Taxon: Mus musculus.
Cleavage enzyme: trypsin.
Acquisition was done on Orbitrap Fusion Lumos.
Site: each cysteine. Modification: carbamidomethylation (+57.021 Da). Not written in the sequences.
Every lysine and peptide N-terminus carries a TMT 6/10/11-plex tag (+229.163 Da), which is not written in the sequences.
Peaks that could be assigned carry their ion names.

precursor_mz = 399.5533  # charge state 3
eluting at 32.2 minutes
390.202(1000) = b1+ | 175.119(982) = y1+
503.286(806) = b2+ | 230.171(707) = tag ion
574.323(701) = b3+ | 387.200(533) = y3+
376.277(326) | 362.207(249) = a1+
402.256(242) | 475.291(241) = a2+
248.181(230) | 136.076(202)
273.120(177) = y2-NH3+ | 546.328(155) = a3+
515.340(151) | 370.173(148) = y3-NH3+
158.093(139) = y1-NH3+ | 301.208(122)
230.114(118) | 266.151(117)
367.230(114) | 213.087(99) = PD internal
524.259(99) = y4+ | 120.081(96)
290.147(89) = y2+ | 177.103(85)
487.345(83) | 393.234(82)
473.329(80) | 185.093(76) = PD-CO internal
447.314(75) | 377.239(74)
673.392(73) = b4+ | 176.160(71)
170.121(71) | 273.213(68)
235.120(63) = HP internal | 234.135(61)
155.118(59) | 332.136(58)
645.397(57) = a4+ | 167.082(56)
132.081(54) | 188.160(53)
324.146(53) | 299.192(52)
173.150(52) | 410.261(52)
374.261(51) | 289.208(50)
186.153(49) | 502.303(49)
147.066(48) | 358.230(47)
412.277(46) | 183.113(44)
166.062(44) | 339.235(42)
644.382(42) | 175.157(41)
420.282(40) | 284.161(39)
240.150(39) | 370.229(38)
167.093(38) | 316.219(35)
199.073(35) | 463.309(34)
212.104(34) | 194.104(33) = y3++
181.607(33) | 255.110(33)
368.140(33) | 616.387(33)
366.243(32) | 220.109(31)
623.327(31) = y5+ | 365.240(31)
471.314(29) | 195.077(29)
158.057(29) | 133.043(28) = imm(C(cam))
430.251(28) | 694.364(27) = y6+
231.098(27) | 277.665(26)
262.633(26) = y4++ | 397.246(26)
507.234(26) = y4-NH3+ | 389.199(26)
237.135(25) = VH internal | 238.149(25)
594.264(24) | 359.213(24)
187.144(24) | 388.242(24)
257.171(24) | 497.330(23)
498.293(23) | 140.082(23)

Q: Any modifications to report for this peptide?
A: No.

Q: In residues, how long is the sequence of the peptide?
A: It contains 8 residues.

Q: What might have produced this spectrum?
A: CLAVHPDR (99%)

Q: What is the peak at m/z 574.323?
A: m/z 574.323 represents b3+, namely the first 3 residues (CLA), charge 1+.

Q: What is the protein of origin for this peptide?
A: Echinoderm microtubule-associated protein-like 1 (Eml1, Q05BC3), residues 275 to 282.

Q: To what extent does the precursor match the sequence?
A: m/z calculated: 399.5518. Resulting error: +3.8 ppm.